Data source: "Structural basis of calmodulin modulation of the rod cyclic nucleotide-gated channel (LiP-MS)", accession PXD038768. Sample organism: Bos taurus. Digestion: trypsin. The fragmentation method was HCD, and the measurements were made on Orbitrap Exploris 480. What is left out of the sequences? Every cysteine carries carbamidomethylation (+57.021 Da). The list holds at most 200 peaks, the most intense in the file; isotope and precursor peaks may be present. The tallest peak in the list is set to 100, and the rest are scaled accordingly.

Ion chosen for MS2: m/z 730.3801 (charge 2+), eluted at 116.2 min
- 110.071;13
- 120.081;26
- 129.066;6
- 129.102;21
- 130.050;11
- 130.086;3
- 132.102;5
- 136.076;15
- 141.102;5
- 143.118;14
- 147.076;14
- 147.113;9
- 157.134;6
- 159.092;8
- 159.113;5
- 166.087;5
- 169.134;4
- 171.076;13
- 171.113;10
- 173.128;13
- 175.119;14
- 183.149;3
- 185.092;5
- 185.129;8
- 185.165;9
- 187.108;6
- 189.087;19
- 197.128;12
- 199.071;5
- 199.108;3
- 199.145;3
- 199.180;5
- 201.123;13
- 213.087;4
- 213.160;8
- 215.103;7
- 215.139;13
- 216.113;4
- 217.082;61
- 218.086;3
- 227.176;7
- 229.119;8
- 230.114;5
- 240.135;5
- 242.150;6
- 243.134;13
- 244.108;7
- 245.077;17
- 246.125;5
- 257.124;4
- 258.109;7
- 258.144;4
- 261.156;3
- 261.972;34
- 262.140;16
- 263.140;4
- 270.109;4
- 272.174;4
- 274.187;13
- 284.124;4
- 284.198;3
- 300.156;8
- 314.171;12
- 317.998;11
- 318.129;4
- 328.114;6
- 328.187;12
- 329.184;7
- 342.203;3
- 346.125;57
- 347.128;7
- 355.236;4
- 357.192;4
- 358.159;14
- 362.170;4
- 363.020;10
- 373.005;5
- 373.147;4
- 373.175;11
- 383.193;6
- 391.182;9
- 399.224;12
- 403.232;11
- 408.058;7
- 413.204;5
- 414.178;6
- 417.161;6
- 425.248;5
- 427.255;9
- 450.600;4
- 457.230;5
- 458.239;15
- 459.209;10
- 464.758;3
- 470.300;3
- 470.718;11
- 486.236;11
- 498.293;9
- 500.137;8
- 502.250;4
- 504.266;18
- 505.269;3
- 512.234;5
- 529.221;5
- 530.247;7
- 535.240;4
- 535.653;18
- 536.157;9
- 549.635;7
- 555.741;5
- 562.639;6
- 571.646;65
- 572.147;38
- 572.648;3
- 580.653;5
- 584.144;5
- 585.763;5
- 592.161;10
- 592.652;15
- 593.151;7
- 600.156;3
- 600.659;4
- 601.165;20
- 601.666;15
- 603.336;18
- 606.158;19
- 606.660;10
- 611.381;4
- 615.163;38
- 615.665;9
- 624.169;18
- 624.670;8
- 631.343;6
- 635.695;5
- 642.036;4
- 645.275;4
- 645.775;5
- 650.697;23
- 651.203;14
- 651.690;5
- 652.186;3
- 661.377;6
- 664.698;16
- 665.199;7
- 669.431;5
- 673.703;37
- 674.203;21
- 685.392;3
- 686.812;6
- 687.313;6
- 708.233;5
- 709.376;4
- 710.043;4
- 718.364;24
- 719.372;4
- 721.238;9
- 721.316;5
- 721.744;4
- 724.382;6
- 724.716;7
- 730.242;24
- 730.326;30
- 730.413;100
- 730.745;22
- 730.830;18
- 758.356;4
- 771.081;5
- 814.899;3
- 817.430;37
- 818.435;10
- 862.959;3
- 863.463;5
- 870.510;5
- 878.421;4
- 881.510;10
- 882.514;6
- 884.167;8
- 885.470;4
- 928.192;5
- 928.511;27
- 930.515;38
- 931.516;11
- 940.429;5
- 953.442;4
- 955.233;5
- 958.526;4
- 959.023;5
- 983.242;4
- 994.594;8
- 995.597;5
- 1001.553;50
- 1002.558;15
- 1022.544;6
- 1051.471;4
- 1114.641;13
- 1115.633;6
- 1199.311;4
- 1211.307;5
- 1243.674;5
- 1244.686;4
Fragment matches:
| m/z | ion |
|---|---|
| 147.113 | y1 +K |
| 262.140 | y2 +D |
| 391.182 | y3 +E |
| 504.266 | y4 +L |
| 603.336 | y5 +V |
| 718.364 | y6 +D |
| 817.430 | y7 +V |
| 930.515 | y8 +L |
| 1001.553 | y9 +A |
| 1114.641 | y10 +L |
| 1243.674 | y11 +E |
| 217.082 | b2 +TD |
| 346.125 | b3 +E |
| 459.209 | b4 +L |
| 530.247 | b5 +A |
| 129.102 | y1-H2O |
| 130.086 | y1-NH3 |
| 373.175 | y3-H2O |
| 199.071 | b2-H2O |
| 328.114 | b3-H2O |
| 512.234 | b5-H2O |
| 724.382 | b7-H2O |
| 189.087 | a2 |
| 318.129 | a3 |
| 502.250 | a5 |
| 284.198 | internal-ALV |
| 314.171 | internal-ELA |
| 328.187 | internal-LVD |
| 342.203 | internal-VLE |
| 358.159 | internal-DEL |
| 399.224 | internal-ALVD |
| 427.255 | internal-ELAL |
| 457.230 | internal-DVLE |
| 218.086 | b2 isotope |
| 347.128 | b3 isotope |
| 505.269 | y4 isotope |
| 719.372 | y6 isotope |
| 818.435 | y7 isotope |
| 931.516 | y8 isotope |
| 1002.558 | y9 isotope |
| 1244.686 | y11 isotope |
Peptide matches:
- TDELALVDVLEDK - 0.99
Molecular formula: C63H106N14O25
Mass error: +0.2 ppm
Explained intensity: 28%
Backbone bonds with an ion: 11 of 12
Precursor neutral mass: 1458.746 Da
Termini: one end was not made by the enzyme